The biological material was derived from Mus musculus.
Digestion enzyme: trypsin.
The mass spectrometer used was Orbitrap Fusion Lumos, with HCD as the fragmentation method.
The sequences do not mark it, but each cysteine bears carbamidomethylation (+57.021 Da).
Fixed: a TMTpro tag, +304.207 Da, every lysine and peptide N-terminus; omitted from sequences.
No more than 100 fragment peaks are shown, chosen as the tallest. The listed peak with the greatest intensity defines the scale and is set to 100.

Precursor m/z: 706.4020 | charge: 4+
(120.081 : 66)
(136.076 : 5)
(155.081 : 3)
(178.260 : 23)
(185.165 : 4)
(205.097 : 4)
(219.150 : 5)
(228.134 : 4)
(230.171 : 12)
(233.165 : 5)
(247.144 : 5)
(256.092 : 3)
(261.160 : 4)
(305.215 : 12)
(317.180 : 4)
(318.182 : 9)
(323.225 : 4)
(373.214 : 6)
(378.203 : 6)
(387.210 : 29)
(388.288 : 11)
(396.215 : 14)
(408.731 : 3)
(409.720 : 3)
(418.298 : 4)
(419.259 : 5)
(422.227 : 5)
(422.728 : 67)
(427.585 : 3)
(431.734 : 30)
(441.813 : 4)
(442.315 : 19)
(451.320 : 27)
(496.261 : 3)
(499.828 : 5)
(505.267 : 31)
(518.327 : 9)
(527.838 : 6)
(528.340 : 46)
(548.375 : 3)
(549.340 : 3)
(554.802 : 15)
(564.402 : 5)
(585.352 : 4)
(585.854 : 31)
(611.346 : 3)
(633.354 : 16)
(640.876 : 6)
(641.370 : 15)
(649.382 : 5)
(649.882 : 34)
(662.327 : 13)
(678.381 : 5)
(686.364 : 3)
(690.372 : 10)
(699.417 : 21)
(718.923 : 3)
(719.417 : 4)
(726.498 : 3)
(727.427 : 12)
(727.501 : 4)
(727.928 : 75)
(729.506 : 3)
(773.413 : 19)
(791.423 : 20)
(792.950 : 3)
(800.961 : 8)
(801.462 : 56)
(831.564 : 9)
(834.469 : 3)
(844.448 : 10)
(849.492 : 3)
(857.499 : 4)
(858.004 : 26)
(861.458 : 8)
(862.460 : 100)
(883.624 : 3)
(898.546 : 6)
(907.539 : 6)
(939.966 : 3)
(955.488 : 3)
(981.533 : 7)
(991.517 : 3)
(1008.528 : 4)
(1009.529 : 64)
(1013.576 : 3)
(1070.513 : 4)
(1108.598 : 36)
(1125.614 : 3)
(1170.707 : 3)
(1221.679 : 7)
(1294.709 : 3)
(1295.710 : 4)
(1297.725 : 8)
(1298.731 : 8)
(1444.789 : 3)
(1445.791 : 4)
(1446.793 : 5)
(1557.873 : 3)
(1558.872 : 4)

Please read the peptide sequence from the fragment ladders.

For the precursor at m/z 706.4020 in charge state 4+, the neutral mass is 2821.579 Da.

y series, reading in from the C-terminus, initial value water plus a proton (19.018):
y1 451.320: +432.302 = K(+304.21)
y2 883.624: +432.304 = K(+304.21)
y 1170.707: +287.083 = unidentified residues
Whole peptide (MH+) minus the last y ion: 1651.88 = unidentified residues

Series: b; read from: N-terminus; start: a proton (1.007):
b1 419.259: +418.252 = N with the terminal +304.21
b2 518.327: +99.068 = V
b3 633.354: +115.027 = D
b4 690.372: +57.018 = G
b5 791.423: +101.051 = T
b6 862.460: +71.037 = A
b7 1009.529: +147.069 = F
b8 1108.598: +99.069 = V
b9 1221.679: +113.081 = L/I

Joining the ladders at b 1221.679 and y 1170.707: 431.21 = unidentified residues

Putting the steps together: NVDGTAFVL(431.21 Da)(287.083 Da)KK. This is not a full sequence. I and L are not distinguished.

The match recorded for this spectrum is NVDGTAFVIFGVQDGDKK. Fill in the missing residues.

- FGVQ: calculated 431.217, observed 431.21
- DGD: calculated 287.075, observed 287.083
Peptide mass: 2821.580 Da (calculated).

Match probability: 0.99
Explained peaks:
120.081	imm(F)
205.097	internal FG
219.150	internal FV-CO
228.134	internal VQ
233.165	internal IF-CO
247.144	internal FV
261.160	internal IF
305.215	tag ion
318.182	internal AFV
419.259	b1+
442.315	y2++
451.320	y1+
499.828	y3++
518.327	b2+
528.340	y4++
585.854	y5++
633.354	b3+
640.876	y6-H2O++
641.370	y6-NH3++
649.882	y6++
690.372	b4+
699.417	y7++
718.923	y8-H2O++
719.417	y8-NH3++
727.928	y8++
773.413	b5-H2O+
791.423	b5+
792.950	y9-NH3++
801.462	y9++
834.469	a6+
844.448	b6-H2O+
849.492	y10-NH3++
858.004	y10++
862.460	b6+
883.624	y2+
907.539	y11++
981.533	a7+
991.517	b7-H2O+
1009.529	b7+
1108.598	b8+
1170.707	y5+
1221.679	b9+